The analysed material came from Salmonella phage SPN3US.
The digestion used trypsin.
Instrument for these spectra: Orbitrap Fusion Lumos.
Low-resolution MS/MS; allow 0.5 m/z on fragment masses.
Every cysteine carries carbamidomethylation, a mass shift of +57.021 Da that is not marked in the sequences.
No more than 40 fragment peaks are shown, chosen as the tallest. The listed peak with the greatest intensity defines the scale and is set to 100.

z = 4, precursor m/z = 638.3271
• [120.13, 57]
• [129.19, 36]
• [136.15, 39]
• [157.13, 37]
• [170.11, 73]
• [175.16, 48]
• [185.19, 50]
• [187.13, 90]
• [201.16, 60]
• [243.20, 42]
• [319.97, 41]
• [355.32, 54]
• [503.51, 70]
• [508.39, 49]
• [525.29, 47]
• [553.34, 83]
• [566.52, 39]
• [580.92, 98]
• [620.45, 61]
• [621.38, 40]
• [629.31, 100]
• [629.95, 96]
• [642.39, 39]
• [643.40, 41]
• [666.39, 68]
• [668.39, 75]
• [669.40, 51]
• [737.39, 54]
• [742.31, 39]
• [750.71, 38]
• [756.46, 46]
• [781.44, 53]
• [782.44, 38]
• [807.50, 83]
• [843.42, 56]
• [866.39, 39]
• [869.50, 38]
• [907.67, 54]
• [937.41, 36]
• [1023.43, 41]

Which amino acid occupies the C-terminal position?
Arginine (R)

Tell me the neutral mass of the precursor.
Neutral mass = 4 × (m/z − 1.00728) = 2549.279 Da.

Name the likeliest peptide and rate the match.
ERGPLLAEALENPHQNVCFSLR
Probability correct: 98%

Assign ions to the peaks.
ion	m/z
imm(F)	120.13
y1-H2O	157.13
y1	175.16
b5	553.34
y16^3 or y10^2	629.31
b6	666.39
b7	737.39
y6	781.44
y13^2	807.50
y15^2	907.67
y8	1023.43

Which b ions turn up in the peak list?
b5, b6 and b7.

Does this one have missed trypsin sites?
The missed-cleavage count is 1, with no cut after R2.

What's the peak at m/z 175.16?
The m/z 175.16 peak is y1, meaning the last residue (R), charge 1+.